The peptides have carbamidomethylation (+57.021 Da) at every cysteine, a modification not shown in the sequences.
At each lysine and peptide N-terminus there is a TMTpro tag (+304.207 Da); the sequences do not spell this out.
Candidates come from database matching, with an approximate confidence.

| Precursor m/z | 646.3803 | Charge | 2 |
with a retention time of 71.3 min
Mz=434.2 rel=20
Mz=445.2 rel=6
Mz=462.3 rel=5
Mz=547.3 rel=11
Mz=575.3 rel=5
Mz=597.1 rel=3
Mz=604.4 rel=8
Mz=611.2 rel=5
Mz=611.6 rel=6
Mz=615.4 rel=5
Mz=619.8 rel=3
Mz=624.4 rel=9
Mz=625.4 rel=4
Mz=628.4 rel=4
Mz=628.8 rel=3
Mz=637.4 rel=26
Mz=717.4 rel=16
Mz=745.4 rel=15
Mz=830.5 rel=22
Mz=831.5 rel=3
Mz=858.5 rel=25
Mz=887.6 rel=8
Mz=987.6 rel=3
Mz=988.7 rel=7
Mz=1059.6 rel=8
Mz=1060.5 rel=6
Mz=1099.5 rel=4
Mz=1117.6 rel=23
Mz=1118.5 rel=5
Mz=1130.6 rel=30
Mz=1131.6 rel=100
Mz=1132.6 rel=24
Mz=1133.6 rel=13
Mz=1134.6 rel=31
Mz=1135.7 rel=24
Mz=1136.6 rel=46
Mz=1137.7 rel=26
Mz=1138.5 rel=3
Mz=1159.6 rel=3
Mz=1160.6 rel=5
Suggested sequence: ELGLLGTER (prob. 0.99)
Modifications: only the fixed ones; Elemental formula: C50[13C]7H99N13[15N]2O18; Theoretical neutral mass: 1290.7468 Da; Intensity explained: 35%; Bonds covered: 8 of 8; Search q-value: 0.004; From protein: Siderophore biosynthesis non-ribosomal peptide synthetase modules, Bacillibactin synthetase component F (KY5_0303c, A0A291Q0R2); Position in protein: 343-351; Protein's organism: Streptomyces formicae; Neutral mass: 1290.746 Da; Residues whose order the peaks leave open: none
Fragment ions: 462.3 y(4); 575.3 y(5); 745.4 y(7); 858.5 y(8); 434.2 b(1); 547.3 b(2); 604.4 b(3); 717.4 b(4); 830.5 b(5); 887.6 b(6); 988.7 b(7); 1117.6 b(8); 445.2 y(4)-NH3; 637.4 prec-H2O^2; 831.5 b(5) iso1; 1118.5 b(8) iso1

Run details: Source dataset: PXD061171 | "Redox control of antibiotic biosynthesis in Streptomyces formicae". Sample from Streptomyces formicae. Recorded for this sample: material: whole-cell biomass; medium: SFM agar; time: 5 days growth. The proteins underwent trypsin digestion. These are CID spectra acquired on Orbitrap Eclipse. Fragment masses are of low resolution, good to about 0.5 m/z.